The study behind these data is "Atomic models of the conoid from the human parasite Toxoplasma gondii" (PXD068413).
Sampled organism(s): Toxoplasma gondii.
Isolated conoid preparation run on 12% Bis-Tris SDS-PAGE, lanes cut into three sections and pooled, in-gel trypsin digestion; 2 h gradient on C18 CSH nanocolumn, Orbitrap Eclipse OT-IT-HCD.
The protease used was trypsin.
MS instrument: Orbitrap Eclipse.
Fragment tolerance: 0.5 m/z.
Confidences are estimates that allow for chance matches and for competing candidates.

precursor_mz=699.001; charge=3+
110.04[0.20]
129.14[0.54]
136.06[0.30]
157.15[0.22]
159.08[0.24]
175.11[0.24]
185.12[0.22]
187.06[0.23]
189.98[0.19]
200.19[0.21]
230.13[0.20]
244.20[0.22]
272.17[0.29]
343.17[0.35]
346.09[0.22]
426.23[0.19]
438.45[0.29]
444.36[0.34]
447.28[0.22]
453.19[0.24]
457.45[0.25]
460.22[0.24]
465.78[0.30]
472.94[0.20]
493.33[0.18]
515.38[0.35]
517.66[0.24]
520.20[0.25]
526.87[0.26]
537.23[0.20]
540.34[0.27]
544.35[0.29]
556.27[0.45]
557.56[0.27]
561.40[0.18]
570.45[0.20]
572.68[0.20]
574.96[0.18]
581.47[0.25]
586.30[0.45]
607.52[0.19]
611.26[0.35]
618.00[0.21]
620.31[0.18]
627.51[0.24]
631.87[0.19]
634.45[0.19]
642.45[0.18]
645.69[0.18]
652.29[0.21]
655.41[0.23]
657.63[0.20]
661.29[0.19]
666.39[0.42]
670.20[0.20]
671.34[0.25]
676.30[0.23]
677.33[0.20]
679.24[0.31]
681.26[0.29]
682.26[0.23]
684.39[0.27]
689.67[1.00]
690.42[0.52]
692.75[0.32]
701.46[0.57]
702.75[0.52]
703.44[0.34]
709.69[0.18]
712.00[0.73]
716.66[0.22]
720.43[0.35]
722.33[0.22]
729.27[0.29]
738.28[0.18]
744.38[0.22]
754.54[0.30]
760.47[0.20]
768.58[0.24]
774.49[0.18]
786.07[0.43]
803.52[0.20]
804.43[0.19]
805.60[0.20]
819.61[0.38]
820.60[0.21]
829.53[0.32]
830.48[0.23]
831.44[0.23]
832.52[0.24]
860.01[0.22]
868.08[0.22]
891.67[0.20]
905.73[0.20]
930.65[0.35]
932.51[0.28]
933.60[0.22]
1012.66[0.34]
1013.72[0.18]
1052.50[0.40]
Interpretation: DVGC(cam)GPSPPGGALTQDAATPAR
Posterior probability: 0.99
Formula: C86H139N27O32S
Theoretical neutral mass: 2093.9800 Da
Backbone bonds with an ion: 11 of 21
From protein: Cupin domain-containing protein (TGME49_213040, S8F8V9)
Position in protein: 1270-1291
Species: Toxoplasma gondii
Precursor neutral mass: 2093.981 Da
Stretches of unproven order: D1-G3, G5-S7, P8-A12, D16-A17, P20-A21
Matched peaks: 175.11 [y1], 343.17 [y3], 444.36 [y4], 515.38 [y5], 701.46 [y7], 829.53 [y8], 930.65 [y9], 712.00 [y15^2], 832.52 [y18^2], 272.17 [b3], 1052.50 [b12], 526.87 [b12^2], 157.15 [y1-H2O], 684.39 [y7-NH3], 244.20 [a3]